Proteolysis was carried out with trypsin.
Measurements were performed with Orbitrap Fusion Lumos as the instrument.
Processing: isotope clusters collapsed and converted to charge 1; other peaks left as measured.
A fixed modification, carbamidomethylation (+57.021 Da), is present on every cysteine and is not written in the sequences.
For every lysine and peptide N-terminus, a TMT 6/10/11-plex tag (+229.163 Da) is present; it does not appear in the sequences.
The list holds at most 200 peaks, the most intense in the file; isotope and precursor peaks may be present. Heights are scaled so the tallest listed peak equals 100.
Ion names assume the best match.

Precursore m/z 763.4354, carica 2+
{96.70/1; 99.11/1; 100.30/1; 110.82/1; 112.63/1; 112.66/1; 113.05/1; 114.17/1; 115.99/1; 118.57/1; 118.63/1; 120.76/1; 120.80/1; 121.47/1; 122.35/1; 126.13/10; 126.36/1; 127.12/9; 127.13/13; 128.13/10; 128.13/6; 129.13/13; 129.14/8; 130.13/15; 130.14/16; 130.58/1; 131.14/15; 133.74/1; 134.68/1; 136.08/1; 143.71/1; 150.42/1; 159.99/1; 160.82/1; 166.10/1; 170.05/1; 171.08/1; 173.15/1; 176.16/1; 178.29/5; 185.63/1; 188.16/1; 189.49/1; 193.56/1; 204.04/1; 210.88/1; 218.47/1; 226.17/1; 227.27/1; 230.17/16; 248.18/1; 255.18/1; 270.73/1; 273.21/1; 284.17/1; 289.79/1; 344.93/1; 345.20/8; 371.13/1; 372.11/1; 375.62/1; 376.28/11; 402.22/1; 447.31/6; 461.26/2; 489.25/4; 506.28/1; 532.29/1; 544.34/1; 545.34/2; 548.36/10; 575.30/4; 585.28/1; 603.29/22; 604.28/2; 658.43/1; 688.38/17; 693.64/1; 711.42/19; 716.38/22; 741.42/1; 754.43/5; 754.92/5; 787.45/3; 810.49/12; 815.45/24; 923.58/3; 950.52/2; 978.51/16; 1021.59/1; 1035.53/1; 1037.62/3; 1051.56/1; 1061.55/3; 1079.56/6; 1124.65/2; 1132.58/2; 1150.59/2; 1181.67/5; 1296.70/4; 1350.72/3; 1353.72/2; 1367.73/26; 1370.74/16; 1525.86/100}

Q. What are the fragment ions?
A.
376.28 y1 +K
447.31 y2 +A
548.36 y3 +T
711.42 y4 +Y
810.49 y5 +V
923.58 y6 +I
1037.62 y7 +N
1124.65 y8 +S
1181.67 y9 +G
345.20 b1 +D
402.22 b2 +G
489.25 b3 +S
603.29 b4 +N
716.38 b5 +I
815.45 b6 +V
978.51 b7 +Y
1079.56 b8 +T
1150.59 b9 +A
585.28 b4-H2O
1061.55 b8-H2O
1132.58 b9-H2O
461.26 a3
575.30 a4
688.38 a5
787.45 a6
950.52 a7
1051.56 a8
754.43 p-H2O++
754.92 p-NH3++
1525.86 p
136.08 immonium Y
230.17 whole tag
126.13 tag reporter
127.12 tag reporter
127.13 tag reporter
128.13 tag reporter
128.13 tag reporter
129.13 tag reporter
129.14 tag reporter
130.13 tag reporter
130.14 tag reporter
131.14 tag reporter

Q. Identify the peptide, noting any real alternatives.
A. DGSNIVYTAK (prob. 99%)

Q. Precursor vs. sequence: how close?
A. We calculate m/z 763.4350, so the error is +0.6 ppm.